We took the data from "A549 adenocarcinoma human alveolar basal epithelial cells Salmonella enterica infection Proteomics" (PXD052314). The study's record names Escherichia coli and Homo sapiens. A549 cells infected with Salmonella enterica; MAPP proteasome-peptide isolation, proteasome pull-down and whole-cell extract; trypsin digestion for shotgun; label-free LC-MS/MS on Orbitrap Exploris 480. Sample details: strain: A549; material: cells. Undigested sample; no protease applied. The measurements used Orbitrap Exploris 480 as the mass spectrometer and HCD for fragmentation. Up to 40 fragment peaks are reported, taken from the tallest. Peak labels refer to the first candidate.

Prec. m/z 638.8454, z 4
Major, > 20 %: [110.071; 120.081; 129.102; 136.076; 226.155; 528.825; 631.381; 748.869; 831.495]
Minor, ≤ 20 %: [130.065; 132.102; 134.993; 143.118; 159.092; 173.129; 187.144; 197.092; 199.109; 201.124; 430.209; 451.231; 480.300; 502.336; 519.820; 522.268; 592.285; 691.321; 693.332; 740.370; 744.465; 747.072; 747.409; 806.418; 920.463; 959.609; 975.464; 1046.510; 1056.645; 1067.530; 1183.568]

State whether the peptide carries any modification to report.
The answer is yes: acetylation on the N-terminus.

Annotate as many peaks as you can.
132.102 [y1 +L], 502.336 [y4 +IRT], 631.381 [y5 +E], 744.465 [y6 +L], 831.495 [y7 +S], 480.300 [y8^2+ +K], 1056.645 [y9 +P], 528.825 [y9^2+], 747.072 [y19^3+], 451.231 [b4], 522.268 [b5 +A], 693.332 [b7 +GN], 806.418 [b8 +I], 920.463 [b9 +N], 1067.530 [b10 +F], 748.869 [b13^2+ +KWD], 519.820 [y9-H2O^2+], 197.092 [b2-H2O], 173.129 [internal SL-CO], 201.124 [internal SL], 226.155 [internal PK], 430.209 [internal KWD], 110.071 [imm(H)], 120.081 [imm(F)], 159.092 [imm(W)], 747.409 [y19^3+ isotope]

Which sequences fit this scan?
(+42.01)-TAVHAGNINFKWDPKSLEIRTL, probability 99%